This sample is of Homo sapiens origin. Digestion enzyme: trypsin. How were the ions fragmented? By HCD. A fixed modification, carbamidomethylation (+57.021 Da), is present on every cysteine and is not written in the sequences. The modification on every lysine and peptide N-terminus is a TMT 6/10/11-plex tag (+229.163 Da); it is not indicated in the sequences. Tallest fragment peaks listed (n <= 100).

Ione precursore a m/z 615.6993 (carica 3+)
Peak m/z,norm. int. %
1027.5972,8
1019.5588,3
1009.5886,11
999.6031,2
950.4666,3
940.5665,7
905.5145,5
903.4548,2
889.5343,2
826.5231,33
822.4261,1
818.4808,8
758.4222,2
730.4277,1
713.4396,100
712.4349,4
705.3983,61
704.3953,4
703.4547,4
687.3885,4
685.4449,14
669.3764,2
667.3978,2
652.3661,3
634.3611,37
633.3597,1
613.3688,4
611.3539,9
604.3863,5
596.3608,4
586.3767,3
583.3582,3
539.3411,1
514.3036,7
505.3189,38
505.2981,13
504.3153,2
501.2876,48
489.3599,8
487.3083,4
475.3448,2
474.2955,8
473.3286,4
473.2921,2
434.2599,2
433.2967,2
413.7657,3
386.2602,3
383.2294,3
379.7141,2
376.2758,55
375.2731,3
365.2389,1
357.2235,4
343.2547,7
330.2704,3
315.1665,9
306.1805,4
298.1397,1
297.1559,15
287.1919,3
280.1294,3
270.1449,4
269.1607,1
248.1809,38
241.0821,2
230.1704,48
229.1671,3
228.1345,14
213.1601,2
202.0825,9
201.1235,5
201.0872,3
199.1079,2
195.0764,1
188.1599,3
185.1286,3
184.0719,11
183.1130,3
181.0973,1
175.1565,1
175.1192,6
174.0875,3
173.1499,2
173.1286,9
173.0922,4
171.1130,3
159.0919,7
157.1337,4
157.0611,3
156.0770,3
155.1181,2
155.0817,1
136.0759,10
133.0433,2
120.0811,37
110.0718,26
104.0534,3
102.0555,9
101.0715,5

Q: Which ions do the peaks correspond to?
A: 376.2758 is y1 +K; 505.3189 is y2 +E; 634.3611 is y3 +E; 705.3983 is y4 +A; 818.4808 is y5 +L; 905.5145 is y6 +S; 1019.5588 is y7 +N; 287.1919 is b1 +G; 386.2602 is b2 +V; 501.2876 is b3 +D; 713.4396 is b5 +LV; 826.5231 is b6 +L; 940.5665 is b7 +N; 1027.5972 is b8 +S; 487.3083 is y2-H2O; 687.3885 is y4-H2O; 596.3608 is b4-H2O; 1009.5886 is b8-H2O; 473.2921 is a3; 685.4449 is a5; 999.6031 is a8; 157.1337 is int(LA-CO); 173.0922 is int(AE-CO); 173.1286 is int(SL-CO); 174.0875 is int(NS-CO); 183.1130 is int(SL-H2O); 184.0719 is int(NS-H2O); 185.1286 is int(LA); 201.0872 is int(AE); 201.1235 is int(SL); 202.0825 is int(NS); 213.1601 is int(LV); 228.1345 is int(LN); 297.1559 is int(LNS-H2O); 315.1665 is int(LNS); 102.0555 is immonium E; 230.1704 is whole tag

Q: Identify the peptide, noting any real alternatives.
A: GVDLVLNSLAEEK (0.99)

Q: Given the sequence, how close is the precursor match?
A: Theoretical m/z = 615.6960, thus error = +5.4 ppm.

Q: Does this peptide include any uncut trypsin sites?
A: None present.

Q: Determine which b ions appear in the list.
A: b1, b2, b3, b5, b6, b7 and b8.